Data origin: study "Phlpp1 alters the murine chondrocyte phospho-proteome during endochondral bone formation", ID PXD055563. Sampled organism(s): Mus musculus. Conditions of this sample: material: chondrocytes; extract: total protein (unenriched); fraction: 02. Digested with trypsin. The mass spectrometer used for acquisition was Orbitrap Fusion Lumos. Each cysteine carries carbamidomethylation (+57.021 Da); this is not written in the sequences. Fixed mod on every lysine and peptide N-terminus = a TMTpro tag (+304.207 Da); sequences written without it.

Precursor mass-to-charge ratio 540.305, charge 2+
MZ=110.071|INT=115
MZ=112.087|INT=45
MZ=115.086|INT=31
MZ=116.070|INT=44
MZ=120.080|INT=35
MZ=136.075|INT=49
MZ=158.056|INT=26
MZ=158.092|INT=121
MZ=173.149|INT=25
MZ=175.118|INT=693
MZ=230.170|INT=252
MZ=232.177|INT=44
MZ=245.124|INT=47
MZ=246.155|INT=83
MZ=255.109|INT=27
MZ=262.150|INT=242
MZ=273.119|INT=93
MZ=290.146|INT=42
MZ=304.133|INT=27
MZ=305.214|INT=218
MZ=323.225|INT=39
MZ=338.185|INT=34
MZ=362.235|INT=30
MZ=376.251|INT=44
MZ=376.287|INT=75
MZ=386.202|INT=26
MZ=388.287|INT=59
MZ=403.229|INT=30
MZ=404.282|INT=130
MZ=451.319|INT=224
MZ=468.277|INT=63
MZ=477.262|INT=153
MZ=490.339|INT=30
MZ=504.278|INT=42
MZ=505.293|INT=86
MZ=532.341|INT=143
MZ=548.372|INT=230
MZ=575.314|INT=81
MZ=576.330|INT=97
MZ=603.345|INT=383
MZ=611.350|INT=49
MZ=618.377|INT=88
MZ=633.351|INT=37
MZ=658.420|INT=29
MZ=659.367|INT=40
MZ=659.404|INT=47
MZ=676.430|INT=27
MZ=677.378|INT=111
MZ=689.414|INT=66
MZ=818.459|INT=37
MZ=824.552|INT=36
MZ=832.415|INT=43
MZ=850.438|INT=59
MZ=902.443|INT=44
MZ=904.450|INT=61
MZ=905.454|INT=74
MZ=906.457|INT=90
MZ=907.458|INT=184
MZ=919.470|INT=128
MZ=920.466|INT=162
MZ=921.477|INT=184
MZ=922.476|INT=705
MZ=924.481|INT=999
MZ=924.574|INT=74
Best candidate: GDVTIDR
ID confidence: 50%
Competing matches: GDVTLDR (prob. 50%)
The sequence fits with Ile and with Leu.
Measured neutral mass: 1078.595 Da
Annotated peaks for the first candidate:
175.12  y1
603.35  y5
305.21  whole tag
477.26  b2
158.09  y1-NH3
677.38  b4
576.33  b3
273.12  y2-NH3
112.09  immonium R-NH3
504.28  y4
290.15  y2
659.37  b4-H2O
362.24  b1
403.23  y3
386.20  y3-NH3